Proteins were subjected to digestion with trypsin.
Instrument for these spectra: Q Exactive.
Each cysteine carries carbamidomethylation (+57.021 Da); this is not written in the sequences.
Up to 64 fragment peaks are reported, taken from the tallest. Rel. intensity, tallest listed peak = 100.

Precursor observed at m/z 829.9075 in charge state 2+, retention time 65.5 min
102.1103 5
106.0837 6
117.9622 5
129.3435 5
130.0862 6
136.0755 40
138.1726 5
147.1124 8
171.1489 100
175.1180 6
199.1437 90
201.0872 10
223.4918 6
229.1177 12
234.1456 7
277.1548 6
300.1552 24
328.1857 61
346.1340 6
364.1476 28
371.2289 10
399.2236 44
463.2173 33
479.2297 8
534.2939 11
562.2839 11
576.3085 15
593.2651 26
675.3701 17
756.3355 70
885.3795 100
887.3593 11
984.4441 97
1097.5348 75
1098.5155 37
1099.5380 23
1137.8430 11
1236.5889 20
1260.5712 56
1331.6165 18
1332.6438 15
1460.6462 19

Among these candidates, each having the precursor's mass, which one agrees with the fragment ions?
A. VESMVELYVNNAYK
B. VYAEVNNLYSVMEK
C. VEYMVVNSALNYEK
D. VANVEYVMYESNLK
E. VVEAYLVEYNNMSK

Best fit: E
How many b and y ions match? 2 for A, 4 for B, 2 for C, 1 for D and 16 for E.

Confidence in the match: 99%
Peak annotations:
mz,ion
130.0862,y1-NH3
136.0755,imm(Y)
147.1124,y1
171.1489,a2
199.1437,b2
201.0872,internal EA
229.1177,internal VE
234.1456,y2
277.1548,internal YL
300.1552,internal VEA
328.1857,b3
364.1476,internal EAY
371.2289,a4
399.2236,b4
463.2173,internal VEAY
479.2297,y4
534.2939,a5
562.2839,b5
593.2651,y5
675.3701,b6
756.3355,y6
885.3795,y7
984.4441,y8
1097.5348,y9
1260.5712,y10
1331.6165,y11
1460.6462,y12